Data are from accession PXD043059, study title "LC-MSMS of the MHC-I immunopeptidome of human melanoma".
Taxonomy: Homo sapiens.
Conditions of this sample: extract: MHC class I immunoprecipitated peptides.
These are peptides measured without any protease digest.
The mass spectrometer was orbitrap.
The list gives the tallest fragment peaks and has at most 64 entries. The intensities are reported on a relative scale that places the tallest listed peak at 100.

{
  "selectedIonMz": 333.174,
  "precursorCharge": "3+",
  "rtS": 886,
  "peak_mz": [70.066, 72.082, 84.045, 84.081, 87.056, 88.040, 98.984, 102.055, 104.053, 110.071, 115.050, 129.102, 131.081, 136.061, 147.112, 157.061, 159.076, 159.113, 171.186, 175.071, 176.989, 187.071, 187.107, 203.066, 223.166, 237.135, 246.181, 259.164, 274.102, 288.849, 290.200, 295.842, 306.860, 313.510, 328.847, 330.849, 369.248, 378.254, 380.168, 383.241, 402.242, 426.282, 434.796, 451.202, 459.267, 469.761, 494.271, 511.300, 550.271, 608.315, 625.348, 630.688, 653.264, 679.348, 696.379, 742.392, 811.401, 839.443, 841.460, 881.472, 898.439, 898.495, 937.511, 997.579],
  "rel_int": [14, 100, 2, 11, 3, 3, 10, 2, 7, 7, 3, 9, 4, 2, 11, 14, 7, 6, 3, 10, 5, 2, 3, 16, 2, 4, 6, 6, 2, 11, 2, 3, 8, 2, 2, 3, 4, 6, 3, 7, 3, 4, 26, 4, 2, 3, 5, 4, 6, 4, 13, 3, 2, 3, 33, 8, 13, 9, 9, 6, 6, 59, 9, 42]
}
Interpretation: VSDANQHVK
Certainty: almost certain
Modifications: none | Elemental formula: C41H68N14O15 | Source protein: Serine/threonine-protein phosphatase 2A 65 kDa regulatory subunit A alpha isoform (PPP2R1A, P30153) | Neutral mass: 996.500 Da | Stretches of unproven order: none
Peak identities: 72.082 [immonium V]; 84.045 [immonium Q-NH3]; 84.081 [immonium K-NH3]; 87.056 [immonium N]; 88.040 [immonium D]; 110.071 [immonium H]; 129.102 [y1-H2O]; 147.112 [y1]; 159.113 [a2]; 187.107 [b2]; 246.181 [y2]; 274.102 [SDA internal]; 380.168 [NQH internal]; 383.241 [y3]; 451.202 [ANQH internal]; 494.271 [y4-NH3]; 511.300 [y4]; 608.315 [y5-NH3]; 625.348 [y5]; 679.348 [y6-NH3]; 696.379 [y6]; 811.401 [y7]; 898.439 [y8]